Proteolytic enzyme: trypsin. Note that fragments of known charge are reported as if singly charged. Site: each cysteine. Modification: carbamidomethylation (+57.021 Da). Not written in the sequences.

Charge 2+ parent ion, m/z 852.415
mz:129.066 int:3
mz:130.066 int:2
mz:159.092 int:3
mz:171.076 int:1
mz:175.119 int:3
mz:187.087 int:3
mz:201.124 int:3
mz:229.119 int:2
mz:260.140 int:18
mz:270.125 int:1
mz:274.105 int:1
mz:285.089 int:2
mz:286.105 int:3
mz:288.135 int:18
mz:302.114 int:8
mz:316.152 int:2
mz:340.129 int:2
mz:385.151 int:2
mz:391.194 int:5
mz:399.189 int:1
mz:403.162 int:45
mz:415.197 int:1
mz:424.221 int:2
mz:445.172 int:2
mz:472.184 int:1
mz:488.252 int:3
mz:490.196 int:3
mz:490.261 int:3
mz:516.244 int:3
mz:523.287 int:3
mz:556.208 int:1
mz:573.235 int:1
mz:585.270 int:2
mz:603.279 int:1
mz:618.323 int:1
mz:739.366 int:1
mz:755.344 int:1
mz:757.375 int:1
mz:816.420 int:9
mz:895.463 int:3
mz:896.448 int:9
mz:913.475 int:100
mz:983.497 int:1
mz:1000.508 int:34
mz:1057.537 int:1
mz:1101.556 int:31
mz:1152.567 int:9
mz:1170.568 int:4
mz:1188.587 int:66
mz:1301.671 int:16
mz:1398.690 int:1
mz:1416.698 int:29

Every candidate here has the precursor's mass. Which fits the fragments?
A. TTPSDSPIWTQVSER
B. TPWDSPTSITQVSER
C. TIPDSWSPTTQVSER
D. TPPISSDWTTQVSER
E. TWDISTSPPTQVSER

Candidate E.

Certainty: 0.99
Ion assignments: 913.48 (y8), 1188.59 (y11), 403.16 (b3), 1000.51 (y9), 1101.56 (y10), 1416.70 (y13), 260.14 (a2), 288.14 (b2), 1301.67 (y12), 816.42 (y7), 896.45 (y8-NH3), 302.11 (internal WD), 391.19 (y3), 1170.57 (y11-H2O), 175.12 (y1), 201.12 (internal IS), 516.24 (b4), 490.26 (y4), 159.09 (immonium W), 523.29 (internal PPTQV), 488.25 (a4), 895.46 (y8-H2O), 585.27 (b5-H2O), 229.12 (internal DI), 316.15 (internal DIS), 385.15 (b3-H2O), 424.22 (internal PPTQ), 603.28 (b5), 1398.69 (y13-H2O), 415.20 (internal WDI), 270.13 (b2-H2O), 618.32 (y5)